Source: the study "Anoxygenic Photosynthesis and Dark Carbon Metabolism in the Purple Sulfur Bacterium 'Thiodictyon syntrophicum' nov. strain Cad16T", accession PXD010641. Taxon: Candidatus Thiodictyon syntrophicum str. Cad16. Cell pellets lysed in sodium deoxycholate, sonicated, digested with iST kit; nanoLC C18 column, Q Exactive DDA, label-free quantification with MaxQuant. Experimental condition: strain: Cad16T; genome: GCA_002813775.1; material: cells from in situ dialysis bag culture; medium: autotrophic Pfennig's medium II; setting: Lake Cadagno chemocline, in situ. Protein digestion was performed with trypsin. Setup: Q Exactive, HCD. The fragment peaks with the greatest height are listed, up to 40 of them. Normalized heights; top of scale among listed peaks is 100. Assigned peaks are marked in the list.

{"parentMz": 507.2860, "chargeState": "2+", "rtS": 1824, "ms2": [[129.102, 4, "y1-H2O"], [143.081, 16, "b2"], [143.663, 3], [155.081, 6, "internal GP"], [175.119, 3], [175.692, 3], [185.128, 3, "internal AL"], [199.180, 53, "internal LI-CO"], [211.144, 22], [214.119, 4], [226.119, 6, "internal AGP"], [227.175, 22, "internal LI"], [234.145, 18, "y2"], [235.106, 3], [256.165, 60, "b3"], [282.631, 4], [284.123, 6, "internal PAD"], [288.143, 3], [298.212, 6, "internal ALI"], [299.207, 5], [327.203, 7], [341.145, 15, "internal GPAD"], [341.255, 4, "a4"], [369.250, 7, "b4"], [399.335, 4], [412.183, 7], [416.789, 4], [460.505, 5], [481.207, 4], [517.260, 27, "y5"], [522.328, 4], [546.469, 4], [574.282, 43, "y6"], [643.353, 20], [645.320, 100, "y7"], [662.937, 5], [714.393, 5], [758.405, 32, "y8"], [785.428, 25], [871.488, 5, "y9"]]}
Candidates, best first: {"AALIAGPADSK": "secure, 99%"}
Modifications: none
Molecular formula: C44H76N12O15
Precursor mass error: +2.1 ppm
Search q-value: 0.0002
Protein match: Poly(3-hydroxyalkanoate) polymerase subunit PhaE (THSYN_06905, A0A2K8UGH2)
Taxon: Candidatus Thiodictyon
Measured neutral mass: 1012.557 Da
Order taken from the database: P7-D9, S10-K11